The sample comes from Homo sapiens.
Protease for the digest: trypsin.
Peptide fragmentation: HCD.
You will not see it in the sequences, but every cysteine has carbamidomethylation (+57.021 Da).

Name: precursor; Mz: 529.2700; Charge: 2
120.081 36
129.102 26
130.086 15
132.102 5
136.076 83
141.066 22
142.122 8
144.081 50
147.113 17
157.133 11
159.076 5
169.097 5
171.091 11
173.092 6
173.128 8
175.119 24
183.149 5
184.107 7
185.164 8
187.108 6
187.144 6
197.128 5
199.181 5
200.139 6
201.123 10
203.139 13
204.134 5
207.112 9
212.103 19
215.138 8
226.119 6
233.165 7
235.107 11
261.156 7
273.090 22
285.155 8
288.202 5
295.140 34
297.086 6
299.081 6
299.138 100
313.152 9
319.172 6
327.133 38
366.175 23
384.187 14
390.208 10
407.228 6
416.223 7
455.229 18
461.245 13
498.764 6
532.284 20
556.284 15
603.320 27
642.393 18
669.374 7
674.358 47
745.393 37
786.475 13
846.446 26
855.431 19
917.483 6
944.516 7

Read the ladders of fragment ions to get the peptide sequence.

A precursor at m/z 529.2700 with charge 2+ means a neutral mass of 1056.525 Da.

Starting from water plus a proton (19.018), the y series reads from the C-terminus:
y1 175.119: +156.101 = R
y3 319.172: +144.053 = a gap, perhaps G + S
y4 390.208: +71.036 = A
y5 461.245: +71.037 = A
y6 532.284: +71.039 = A
y7 603.320: +71.036 = A
y8 674.358: +71.038 = A
y9 745.393: +71.035 = A
y10 846.446: +101.053 = T
y11 917.483: +71.037 = A
Difference between MH+ and the last y ion: 140.05 = P with the terminal +43.01

b series, read from the N-terminus, beginning at a proton (1.007):
b1 141.066: +140.059 = P with the terminal +43.01
b2 212.103: +71.037 = A
b3 313.152: +101.049 = T
b4 384.187: +71.035 = A
b5 455.229: +71.042 = A

Sequence with mass gaps: [Carbamyl]-PATAAAAAA[144.053]R.

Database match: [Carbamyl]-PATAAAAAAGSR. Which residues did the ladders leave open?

- GS: calculated 144.053, observed 144.053
Peptide mass: 1056.531 Da (calculated).

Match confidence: 0.99
Fragment matches:
| m/z | ion |
|---|---|
| 674.358 | y8 |
| 745.393 | y9 |
| 295.140 | b3-H2O |
| 603.320 | y7 |
| 846.446 | y10 |
| 175.119 | y1 |
| 366.175 | b4-H2O |
| 141.066 | b1 |
| 532.284 | y6 |
| 212.103 | b2 |
| 455.229 | b5 |
| 384.187 | b4 |
| 461.245 | y5 |
| 390.208 | y4 |
| 313.152 | b3 |
| 285.155 | a3 |
| 184.107 | a2 |
| 319.172 | y3 |
| 917.483 | y11 |